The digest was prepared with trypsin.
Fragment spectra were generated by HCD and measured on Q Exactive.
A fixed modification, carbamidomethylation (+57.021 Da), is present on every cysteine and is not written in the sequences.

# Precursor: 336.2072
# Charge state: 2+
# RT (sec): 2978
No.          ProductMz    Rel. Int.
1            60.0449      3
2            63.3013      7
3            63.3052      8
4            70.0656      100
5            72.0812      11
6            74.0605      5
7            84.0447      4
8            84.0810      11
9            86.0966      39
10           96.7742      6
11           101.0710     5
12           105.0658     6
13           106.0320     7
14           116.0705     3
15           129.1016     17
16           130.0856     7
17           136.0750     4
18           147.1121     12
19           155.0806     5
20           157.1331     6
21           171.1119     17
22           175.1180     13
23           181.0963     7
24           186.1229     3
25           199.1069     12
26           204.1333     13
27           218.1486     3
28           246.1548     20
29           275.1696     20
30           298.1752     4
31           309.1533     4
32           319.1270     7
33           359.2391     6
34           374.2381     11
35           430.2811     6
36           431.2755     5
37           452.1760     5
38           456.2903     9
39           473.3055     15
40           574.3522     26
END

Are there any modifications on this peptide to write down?
No reportable modification.

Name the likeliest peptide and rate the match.
1. PTVVAGK | secure

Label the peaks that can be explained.
P immonium (70.0656), V immonium (72.0812), T immonium (74.0605), K-NH3 immonium (84.0810), y1-H2O (129.1016), y1-NH3 (130.0856), y1 (147.1121), a2 (171.1119), b2-H2O (181.0963), y2-H2O (186.1229), b2 (199.1069), y2 (204.1333), y3 (275.1696), b3 (298.1752), y4 (374.2381), y5 (473.3055), y6 (574.3522)

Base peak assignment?
The peak at m/z 70.0656 is assigned to P immonium, which represents the immonium ion of proline.

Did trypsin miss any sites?
There are none.

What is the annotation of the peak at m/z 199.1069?
At m/z 199.1069 the ion is b2, which denotes the first 2 residues (PT), charge 1+.

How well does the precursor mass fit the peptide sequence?
m/z calculated: 336.2080. Resulting error: -2.3 ppm.